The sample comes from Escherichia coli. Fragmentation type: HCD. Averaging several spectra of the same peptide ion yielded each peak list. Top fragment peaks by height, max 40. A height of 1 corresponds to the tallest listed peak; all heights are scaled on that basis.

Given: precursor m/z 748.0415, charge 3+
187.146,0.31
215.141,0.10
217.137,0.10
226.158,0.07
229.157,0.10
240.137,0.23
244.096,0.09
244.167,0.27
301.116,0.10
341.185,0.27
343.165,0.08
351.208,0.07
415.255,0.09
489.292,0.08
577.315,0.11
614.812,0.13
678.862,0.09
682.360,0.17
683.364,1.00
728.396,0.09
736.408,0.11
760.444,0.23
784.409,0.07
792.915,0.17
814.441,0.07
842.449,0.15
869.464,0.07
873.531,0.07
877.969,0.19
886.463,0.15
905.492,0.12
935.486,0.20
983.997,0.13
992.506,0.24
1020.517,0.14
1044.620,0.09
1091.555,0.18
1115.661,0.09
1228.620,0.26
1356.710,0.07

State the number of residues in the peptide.
20 residues long.

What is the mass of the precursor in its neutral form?
2241.103 Da, where the mass equals 3 times (m/z − 1.00728).

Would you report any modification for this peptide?
Yes, carboxylation on D4.

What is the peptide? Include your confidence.
TLND[Carboxy]AVEVKHADNTLTFGPR (confident)

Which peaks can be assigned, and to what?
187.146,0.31 a2
215.141,0.10 b2
217.137,0.10 ?
226.158,0.07 ?
229.157,0.10 ?
240.137,0.23 ?
244.096,0.09 ?
244.167,0.27 ?
301.116,0.10 int ADN
341.185,0.27 ?
343.165,0.08 ?
351.208,0.07 ?
415.255,0.09 ?
489.292,0.08 ?
577.315,0.11 y5
614.812,0.13 y11^2
678.862,0.09 y12^2
682.360,0.17 ?
683.364,1.00 ?
728.396,0.09 y13^2
736.408,0.11 ?
760.444,0.23 ?
784.409,0.07 y14-17^2
792.915,0.17 y14^2
814.441,0.07 ?
842.449,0.15 y15^2
869.464,0.07 y16-17^2
873.531,0.07 ?
877.969,0.19 y16^2
886.463,0.15 ?
905.492,0.12 y8
935.486,0.20 ?
983.997,0.13 ?
992.506,0.24 ?
1020.517,0.14 y9
1044.620,0.09 ?
1091.555,0.18 y10
1115.661,0.09 ?
1228.620,0.26 y11
1356.710,0.07 y12

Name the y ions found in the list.
y5, y8, y9, y10, y11, y12, y13, y14, y15 and y16.

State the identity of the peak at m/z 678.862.
m/z 678.862 = y12^2; the last 12 residues (KHADNTLTFGPR), charge 2+.

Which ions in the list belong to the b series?
b2.

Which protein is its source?
Large ribosomal subunit protein uL6 (rplF, P0AG55), residues 36 to 55.